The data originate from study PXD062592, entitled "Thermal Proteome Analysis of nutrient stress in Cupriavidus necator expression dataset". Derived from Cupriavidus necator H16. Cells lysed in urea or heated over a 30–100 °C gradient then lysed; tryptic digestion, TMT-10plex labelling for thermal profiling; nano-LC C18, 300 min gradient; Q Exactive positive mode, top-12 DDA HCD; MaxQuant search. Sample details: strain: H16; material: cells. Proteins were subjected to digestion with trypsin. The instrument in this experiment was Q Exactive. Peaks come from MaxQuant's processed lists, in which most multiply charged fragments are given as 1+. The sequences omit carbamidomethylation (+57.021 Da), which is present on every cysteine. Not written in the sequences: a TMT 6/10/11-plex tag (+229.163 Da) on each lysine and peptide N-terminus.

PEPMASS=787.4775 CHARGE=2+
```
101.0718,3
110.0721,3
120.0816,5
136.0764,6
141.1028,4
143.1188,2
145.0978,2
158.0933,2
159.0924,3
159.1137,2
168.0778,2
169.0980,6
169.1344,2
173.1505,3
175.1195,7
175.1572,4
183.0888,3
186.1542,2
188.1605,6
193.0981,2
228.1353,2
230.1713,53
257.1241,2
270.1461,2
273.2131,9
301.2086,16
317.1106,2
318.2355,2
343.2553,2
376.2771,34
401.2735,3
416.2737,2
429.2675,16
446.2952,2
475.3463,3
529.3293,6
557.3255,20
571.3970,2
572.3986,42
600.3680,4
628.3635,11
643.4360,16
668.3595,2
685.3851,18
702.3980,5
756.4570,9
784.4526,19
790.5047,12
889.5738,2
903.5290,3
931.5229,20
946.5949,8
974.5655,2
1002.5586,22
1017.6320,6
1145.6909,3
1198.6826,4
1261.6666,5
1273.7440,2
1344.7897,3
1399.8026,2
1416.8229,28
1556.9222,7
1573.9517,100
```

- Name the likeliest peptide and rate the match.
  {"AQQAGVFAPVK": 0.99}

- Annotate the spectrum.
  101.0718 = Imm-Q, 120.0816 = Imm-F, 141.1028 = internal AP-CO, 169.0980 = internal AP, 228.1353 = internal AGV, 230.1713 = cleaved tag, 257.1241 = internal QQ, 273.2131 = a1, 301.2086 = b1, 376.2771 = y1, 401.2735 = a2, 429.2675 = b2, 475.3463 = y2, 529.3293 = a3, 557.3255 = b3, 572.3986 = y3, 600.3680 = a4, 628.3635 = b4, 643.4360 = y4, 668.3595 = b5-NH3, 685.3851 = b5, 756.4570 = a6, 784.4526 = b6, 790.5047 = y5, 889.5738 = y6, 903.5290 = a7, 931.5229 = b7, 946.5949 = y7, 974.5655 = a8, 1002.5586 = b8, 1017.6320 = y8, 1145.6909 = y9, 1198.6826 = b10, 1273.7440 = y10, 1573.9517 = precursor

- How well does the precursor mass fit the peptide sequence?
  The theoretical value, m/z 787.4770, yields a relative error of +0.7 ppm.

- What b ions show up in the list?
  b1, b2, b3, b4, b5, b6, b7, b8 and b10.